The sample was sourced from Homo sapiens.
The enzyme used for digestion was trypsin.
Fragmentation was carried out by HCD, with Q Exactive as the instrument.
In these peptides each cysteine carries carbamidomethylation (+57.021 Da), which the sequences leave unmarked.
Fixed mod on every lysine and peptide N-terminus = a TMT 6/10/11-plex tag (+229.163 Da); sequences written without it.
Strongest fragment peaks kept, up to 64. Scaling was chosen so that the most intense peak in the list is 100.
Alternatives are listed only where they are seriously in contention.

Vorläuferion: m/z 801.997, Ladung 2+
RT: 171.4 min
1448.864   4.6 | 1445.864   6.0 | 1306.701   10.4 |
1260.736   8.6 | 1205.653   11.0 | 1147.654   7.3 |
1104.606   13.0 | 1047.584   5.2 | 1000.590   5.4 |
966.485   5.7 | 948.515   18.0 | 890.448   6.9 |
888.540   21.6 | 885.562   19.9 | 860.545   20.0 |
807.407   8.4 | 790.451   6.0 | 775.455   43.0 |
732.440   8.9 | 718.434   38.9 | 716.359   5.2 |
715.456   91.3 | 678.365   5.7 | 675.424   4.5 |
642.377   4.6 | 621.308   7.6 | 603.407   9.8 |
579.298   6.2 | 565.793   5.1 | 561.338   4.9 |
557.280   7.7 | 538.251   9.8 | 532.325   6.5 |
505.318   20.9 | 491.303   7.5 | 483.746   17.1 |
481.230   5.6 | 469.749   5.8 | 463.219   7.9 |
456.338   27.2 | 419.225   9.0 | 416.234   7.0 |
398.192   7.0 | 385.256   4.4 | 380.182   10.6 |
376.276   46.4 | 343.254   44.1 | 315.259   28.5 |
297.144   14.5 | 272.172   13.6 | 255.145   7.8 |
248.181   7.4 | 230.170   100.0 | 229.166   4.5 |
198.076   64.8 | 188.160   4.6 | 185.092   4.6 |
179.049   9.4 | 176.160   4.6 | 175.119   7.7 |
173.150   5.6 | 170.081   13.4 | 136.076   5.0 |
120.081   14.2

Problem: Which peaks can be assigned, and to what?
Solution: 376.28 y1; 505.32 y2; 715.46 y4; 885.56 y6; 1000.59 y7; 1147.65 y8; 1260.74 y9; 343.25 b1; 456.34 b2; 603.41 b3; 718.43 b4; 775.46 b5; 888.54 b6; 315.26 a1; 860.55 a6; 120.08 immonium F; 230.17 whole tag

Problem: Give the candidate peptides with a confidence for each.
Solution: ILFDGIPLEK (confidence 0.99)

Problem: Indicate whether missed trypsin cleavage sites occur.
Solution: None present.

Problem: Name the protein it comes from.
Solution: Methylmalonyl-CoA mutase, mitochondrial (MMUT, P22033), residues 172 to 181.